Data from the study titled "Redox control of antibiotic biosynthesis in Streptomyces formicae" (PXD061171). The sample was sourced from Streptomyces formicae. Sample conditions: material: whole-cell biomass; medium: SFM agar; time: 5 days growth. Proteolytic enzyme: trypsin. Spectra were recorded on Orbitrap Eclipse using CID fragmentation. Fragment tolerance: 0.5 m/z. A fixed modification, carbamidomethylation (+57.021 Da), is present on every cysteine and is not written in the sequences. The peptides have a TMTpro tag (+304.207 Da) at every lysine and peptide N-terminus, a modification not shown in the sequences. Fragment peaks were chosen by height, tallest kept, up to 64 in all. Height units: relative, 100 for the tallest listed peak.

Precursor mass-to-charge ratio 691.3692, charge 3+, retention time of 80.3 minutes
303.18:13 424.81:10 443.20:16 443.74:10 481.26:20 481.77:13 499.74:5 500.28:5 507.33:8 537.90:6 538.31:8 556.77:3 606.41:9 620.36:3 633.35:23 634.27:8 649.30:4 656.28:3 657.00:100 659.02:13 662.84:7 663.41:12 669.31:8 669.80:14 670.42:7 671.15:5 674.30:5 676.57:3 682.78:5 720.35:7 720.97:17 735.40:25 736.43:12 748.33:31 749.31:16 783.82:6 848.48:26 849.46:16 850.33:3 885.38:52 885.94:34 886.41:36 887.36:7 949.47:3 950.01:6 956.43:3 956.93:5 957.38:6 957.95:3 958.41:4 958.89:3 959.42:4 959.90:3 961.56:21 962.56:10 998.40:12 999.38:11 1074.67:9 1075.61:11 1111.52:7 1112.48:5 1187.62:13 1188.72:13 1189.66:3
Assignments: 303.18 y3 +GAR, 633.35 y7, 748.33 y8 +D, 885.38 y9 +H, 443.20 y9++, 998.40 y10 +L, 499.74 y10++, 1111.52 y11 +L, 669.80 y13++ +LL, 507.33 b2 +SD, 620.36 b3 +L, 735.40 b4 +D, 848.48 b5 +L, 424.81 b5++, 961.56 b6 +L, 481.26 b6++, 1074.67 b7 +L, 1187.62 b8 +L, 662.84 b9++ +H, 720.35 b10++ +D, 885.94 b14++, 949.47 b16++ +GA, 634.27 y7 iso1, 736.43 b4 iso1, 749.31 y8 iso1, 849.46 b5 iso1, 962.56 b6 iso1, 1112.48 y11 iso1
Candidate: SDLDLLLLHDGSADGAR
Conf.: very high, 99%
Precursor error: -0.6 ppm; Intensity explained: 54%; Bonds covered: 11 of 16; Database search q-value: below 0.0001; Protein's organism: Streptomyces formicae; Measured neutral mass: 2071.086 Da; Residues whose order the peaks leave open: S1-D2, G11-D14, G15-A16